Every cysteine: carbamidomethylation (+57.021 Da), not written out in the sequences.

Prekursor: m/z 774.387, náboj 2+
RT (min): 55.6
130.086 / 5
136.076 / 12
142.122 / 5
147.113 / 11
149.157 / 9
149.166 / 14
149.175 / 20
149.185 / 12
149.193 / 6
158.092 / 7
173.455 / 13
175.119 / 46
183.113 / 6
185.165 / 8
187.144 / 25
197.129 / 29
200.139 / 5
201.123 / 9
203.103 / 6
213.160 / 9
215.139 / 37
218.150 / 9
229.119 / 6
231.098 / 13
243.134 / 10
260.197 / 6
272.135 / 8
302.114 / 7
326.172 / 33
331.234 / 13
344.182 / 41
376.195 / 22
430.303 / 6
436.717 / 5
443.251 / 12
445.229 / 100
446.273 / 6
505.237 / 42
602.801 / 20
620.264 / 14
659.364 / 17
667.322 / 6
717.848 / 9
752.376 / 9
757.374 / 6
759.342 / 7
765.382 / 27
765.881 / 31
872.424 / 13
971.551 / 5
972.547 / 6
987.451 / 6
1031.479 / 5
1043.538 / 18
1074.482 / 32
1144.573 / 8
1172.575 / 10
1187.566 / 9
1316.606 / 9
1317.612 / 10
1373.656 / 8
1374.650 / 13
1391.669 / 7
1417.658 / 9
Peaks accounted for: {"445.229": "y7²⁺", "175.119": "y1", "505.237": "y4", "344.182": "b3", "215.139": "b2", "326.172": "b3-H2O", "1074.482": "y9-NH3", "765.881": "precursor-NH3²⁺", "197.129": "b2-H2O", "765.382": "precursor-H2O²⁺", "187.144": "a2", "376.195": "y3", "602.801": "y10²⁺", "1043.538": "b9", "620.264": "y5", "872.424": "y7-NH3", "231.098": "int(TE)", "1374.650": "b12+i", "243.134": "int(EI)", "1317.612": "y11-NH3+i", "1172.575": "b10", "717.848": "y12²⁺", "201.123": "int(IS)", "1417.658": "y12-NH3", "1187.566": "y10-NH3", "1316.606": "y11-NH3", "1373.656": "b12", "272.135": "y2-NH3", "158.092": "y1-NH3", "759.342": "y6-NH3", "229.119": "int(DL)", "183.113": "int(IS-H2O)", "203.103": "int(TE-CO)", "987.451": "y8-NH3", "667.322": "y11²⁺", "436.717": "y7-NH3²⁺"}
Match: ITEISDLRDESNR
ID confidence: near certain, 99%
Cleavages seen: 8 of 12
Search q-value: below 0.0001
Protein: DNA gyrase subunit A (gyrA, D5RE79)
Position in protein: 281-293
Neutral mass: 1546.759 Da

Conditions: Sample organism: Fusobacterium nucleatum subsp. nucleatum ATCC 23726. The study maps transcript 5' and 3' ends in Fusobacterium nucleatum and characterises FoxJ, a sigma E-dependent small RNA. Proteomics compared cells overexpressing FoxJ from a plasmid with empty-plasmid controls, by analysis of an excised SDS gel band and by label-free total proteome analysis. The protease used was trypsin. Precursors were fragmented using HCD; instrument: Orbitrap Fusion.